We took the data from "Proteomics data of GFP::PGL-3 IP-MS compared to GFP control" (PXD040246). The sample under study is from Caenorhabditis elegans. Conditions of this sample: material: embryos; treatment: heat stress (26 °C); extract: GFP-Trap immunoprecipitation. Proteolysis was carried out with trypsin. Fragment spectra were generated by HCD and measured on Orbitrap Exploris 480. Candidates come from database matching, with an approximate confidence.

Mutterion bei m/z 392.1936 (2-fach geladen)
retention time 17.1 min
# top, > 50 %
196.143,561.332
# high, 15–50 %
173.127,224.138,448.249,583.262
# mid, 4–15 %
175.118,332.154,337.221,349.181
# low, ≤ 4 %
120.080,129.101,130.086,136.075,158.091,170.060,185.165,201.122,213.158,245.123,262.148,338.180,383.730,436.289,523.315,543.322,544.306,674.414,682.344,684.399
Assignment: TVGMGYR
Confidence: strong
Other possibilities: none found
Modified residues: none
Monoisotopic mass: 782.3745 Da
Precursor mass error: -2.4 ppm
Share of listed intensity explained: 14%
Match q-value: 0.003
Protein: 26S proteasome non-ATPase regulatory subunit 6 (rpn-7, Q20585)
Organism: Caenorhabditis elegans
Observed mass: 782.373 Da
Ions assigned: 175.118: y1, 338.180: y2, 583.262: y5, 201.122: b2, 158.091: y1-NH3, 173.127: a2, 136.075: imm Y